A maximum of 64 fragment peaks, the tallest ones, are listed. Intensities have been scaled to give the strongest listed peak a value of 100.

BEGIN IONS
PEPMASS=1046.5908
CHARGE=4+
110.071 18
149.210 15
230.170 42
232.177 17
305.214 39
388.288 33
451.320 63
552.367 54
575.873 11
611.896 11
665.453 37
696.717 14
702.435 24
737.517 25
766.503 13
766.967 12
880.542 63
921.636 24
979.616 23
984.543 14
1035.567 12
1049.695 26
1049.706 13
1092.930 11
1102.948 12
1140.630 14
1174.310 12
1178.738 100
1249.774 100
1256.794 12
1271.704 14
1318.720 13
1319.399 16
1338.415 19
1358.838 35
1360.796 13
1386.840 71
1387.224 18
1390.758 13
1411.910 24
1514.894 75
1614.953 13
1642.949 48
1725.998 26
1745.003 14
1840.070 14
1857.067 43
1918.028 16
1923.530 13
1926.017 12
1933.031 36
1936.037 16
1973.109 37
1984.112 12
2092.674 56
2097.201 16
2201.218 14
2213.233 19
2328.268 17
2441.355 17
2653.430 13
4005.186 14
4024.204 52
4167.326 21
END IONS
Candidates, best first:
- (tmtpro)-K(tmtpro)ALQEAHQQTLDDLQAEEDK(tmtpro)VNTLTK(tmtpro)	99%
Elemental formula: C157[13C]28H308N40[15N]8O59; Calculated monoisotopic mass: 4182.3278 Da; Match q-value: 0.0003; Measured neutral mass: 4182.334 Da; Residues the ladder does not order: A2-L3, T10-L11, A16-D19
Matched peaks: 1249.774: b6; 1178.738: b5; 1514.894: b8; 1386.840: b7; 451.320: y1; 880.542: y5; 552.367: y2; 1642.949: b9; 1857.067: b11; 305.214: intact tag; 665.453: y3; 1358.838: a7; 1725.998: b10-H2O; 1049.695: b4; 737.517: b1; 921.636: b3; 1411.910: y7; 979.616: y6; 110.071: H immonium; 2328.268: b15; 2097.201: y13; 1840.070: b11-NH3; 1614.953: a9; 766.503: y4; 1035.567: b13-NH3++; 1984.112: y12

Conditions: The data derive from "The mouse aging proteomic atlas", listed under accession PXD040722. This sample is of Mus musculus origin. Conditions of this sample: strain: C57BL/6J; genotype: wild type; mixed in run: ages 6, 15, 24 and 30 months. Digest: trypsin. Instrument used: Orbitrap Fusion Lumos.